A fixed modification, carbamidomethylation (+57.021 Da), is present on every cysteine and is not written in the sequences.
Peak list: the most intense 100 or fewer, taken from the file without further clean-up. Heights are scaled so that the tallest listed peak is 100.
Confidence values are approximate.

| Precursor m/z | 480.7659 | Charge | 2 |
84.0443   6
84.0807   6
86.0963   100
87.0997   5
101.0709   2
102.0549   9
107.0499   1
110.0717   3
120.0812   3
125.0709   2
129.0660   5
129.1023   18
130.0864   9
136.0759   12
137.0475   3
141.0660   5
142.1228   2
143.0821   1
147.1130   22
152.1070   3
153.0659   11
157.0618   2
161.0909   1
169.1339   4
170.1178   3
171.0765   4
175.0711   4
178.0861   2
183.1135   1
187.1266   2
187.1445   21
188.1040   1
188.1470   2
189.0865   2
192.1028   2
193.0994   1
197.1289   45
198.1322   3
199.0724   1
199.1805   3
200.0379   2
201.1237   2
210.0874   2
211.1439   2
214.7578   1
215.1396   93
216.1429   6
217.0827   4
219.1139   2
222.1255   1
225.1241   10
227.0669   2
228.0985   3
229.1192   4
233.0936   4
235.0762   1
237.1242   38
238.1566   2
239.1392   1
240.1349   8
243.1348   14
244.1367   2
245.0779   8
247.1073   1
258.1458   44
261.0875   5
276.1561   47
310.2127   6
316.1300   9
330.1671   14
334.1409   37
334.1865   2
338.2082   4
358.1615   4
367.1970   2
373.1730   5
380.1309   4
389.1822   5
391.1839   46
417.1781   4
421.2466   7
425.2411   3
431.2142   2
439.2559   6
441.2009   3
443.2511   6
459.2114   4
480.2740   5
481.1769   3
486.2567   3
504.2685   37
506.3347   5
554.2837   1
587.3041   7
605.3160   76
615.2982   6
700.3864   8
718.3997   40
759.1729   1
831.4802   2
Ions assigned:
| m/z | ion |
|---|---|
| 84.0443 | imm E-H2O |
| 84.0807 | imm K-NH3 |
| 86.0963 | imm L/I |
| 87.0997 | imm L/I isotope |
| 102.0549 | a1 |
| 129.1023 | y1-H2O |
| 130.0864 | y1-NH3 |
| 147.1130 | y1 |
| 201.1237 | internal LD-CO |
| 215.1396 | a2 |
| 216.1429 | a2 isotope |
| 217.0827 | internal DE-CO |
| 225.1241 | b2-H2O |
| 227.0669 | internal DE-H2O |
| 229.1192 | internal LD |
| 243.1348 | b2 |
| 244.1367 | b2 isotope |
| 245.0779 | internal DE |
| 258.1458 | y2-H2O |
| 276.1561 | y2 |
| 330.1671 | internal TLD |
| 338.2082 | b3-H2O |
| 358.1615 | internal LDE |
| 373.1730 | y3-H2O |
| 391.1839 | y3 |
| 439.2559 | b4-H2O |
| 443.2511 | internal LTLD |
| 459.2114 | internal TLDE |
| 486.2567 | y4-H2O |
| 504.2685 | y4 |
| 587.3041 | y5-H2O |
| 605.3160 | y5 |
| 700.3864 | y6-H2O |
| 718.3997 | y6 |
| 831.4802 | y7 |
Call: ELLTLDEK
Estimated probability: 99%
Runners-up: none found
Modified residues: none
Formula: C42H73N9O16
Monoisotopic mass: 959.5175 Da
Mass error: -0.3 ppm
Share of listed intensity explained: 66%
From protein: Small ribosomal subunit protein uS4 (RPS9, P46781)
Position in protein: 59-66
Precursor neutral mass: 959.517 Da
Order not fixed by the main ion series: none

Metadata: The origin of the sample is Homo sapiens. Recorded for this sample: strain: HEK293T; material: cells; treatment: insulin; dose: 100 nM; time: 30 min; extract: anti-FLAG immunoprecipitation. Digestion protease: trypsin. Mass spectrometer: Orbitrap Fusion Lumos. Fragments with a clear isotope pattern were recalculated as singly charged ions.